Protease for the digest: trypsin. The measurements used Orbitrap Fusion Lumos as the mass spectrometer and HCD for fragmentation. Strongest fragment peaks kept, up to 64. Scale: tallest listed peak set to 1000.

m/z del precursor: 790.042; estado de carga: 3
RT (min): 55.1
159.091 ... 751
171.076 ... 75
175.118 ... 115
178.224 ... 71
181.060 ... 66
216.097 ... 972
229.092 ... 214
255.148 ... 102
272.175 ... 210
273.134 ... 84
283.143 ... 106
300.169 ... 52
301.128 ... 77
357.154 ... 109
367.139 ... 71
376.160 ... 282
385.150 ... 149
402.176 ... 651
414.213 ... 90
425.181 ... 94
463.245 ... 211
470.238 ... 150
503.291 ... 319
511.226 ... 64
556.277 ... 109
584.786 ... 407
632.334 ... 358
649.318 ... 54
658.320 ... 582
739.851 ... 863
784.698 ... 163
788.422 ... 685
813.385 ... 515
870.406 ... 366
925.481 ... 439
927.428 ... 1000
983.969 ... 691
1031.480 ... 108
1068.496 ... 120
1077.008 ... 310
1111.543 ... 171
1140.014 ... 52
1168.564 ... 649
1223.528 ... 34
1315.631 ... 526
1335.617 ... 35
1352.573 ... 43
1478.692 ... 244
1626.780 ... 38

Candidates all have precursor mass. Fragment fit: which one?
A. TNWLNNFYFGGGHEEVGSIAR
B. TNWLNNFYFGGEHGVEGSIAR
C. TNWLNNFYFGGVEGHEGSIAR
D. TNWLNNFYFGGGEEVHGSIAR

B.

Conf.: confident
Fragment assignments:
y1 175.118
y5 503.291
y6 632.334
y8 788.422
y9 925.481
y9^2 463.245
y11 1111.543
y11^2 556.277
y12 1168.564
y12^2 584.786
y13 1315.631
y13^2 658.320
y14 1478.692
y14^2 739.851
y15^2 813.385
y16^2 870.406
y17^2 927.428
y18^2 983.969
y19^2 1077.008
b2 216.097
b3 402.176
y13-H2O^2 649.318
y19-NH3^2 1068.496
b3-NH3 385.150
int. NN 229.092
int. WL-CO 272.175
int. NW-CO 273.134
int. WL 300.169
int. NW 301.128
int. NNF 376.160
int. NWL 414.213
int. NFY 425.181
Imm-W 159.091